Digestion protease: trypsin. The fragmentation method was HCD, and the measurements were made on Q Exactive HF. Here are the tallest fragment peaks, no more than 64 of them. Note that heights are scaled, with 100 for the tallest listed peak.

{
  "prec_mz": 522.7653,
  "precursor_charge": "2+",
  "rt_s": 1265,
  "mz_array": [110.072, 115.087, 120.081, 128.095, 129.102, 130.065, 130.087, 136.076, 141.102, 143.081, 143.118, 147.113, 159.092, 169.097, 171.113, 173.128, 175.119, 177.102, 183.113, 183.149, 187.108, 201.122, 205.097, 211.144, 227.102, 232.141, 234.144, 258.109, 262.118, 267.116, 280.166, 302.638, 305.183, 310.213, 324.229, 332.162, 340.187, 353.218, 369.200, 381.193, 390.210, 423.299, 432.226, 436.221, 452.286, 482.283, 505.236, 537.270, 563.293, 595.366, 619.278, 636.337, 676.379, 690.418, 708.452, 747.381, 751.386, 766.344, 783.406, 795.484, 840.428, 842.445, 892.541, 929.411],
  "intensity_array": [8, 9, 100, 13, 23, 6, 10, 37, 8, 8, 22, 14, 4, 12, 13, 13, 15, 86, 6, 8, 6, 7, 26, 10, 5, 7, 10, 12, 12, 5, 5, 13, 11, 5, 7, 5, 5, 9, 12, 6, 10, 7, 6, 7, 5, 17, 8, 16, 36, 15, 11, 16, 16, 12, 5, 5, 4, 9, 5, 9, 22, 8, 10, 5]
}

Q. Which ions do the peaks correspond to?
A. y1 at 147.113 | y2 at 234.144 | y3 at 305.183 | y4 at 436.221 | y5 at 537.270 | y6 at 636.337 | y7 at 783.406 | y8 at 840.428 | b2 at 205.097 | b3 at 262.118 | y1-18 at 129.102 | y1-17 at 130.087 | a2 at 177.102 | int(VTM) at 332.162 | F immonium at 120.081

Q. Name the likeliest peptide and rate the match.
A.
* GFGFVTMASK: near certain

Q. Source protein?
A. RRM domain-containing protein (LOC100821951, I1I9E3), residues 244 to 253.

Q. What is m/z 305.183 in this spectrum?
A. The ion observed at m/z 305.183 is y3. It represents the last 3 residues (ASK), charge 1+.

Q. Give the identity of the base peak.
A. It is F immonium at m/z 120.081: the immonium ion of phenylalanine.